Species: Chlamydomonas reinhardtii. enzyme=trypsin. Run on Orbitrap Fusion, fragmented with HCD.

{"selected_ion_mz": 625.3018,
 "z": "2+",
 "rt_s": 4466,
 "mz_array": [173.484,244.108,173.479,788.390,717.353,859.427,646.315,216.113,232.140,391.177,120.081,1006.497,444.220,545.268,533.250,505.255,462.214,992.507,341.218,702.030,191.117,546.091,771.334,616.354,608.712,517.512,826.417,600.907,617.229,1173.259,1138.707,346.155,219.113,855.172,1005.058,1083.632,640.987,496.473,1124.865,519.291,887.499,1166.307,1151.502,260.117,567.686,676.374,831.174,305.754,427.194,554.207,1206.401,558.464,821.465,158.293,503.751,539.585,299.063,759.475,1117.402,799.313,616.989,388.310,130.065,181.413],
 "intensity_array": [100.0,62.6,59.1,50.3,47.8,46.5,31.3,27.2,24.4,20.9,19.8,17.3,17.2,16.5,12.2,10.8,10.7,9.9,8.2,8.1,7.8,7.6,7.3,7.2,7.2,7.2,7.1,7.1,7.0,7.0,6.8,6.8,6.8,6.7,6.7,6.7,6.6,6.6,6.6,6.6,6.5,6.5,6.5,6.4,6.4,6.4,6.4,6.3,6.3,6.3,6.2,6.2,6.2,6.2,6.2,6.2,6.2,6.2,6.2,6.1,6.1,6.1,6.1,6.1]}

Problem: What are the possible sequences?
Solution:
* GWFAAATTPDGR (confidence 0.99)

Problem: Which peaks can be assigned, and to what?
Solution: 244.108 b2+, 788.390 y8+, 717.353 y7+, 859.427 y9+, 646.315 y6+, 216.113 a2+, 232.140 y2+, 391.177 b3+, 120.081 Imm-F, 1006.497 y10+, 444.220 y4+, 545.268 y5+, 533.250 b5+, 505.255 a5+, 462.214 b4+, 191.117 internal-FA-CO, 219.113 internal-FA, 427.194 y4-NH3+, 503.751 y10++

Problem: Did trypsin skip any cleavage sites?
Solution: Zero.

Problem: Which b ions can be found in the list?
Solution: b2, b3, b4 and b5.

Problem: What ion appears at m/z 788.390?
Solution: That's y8+ at m/z 788.390, in other words the last 8 residues (AATTPDGR), charge 1+.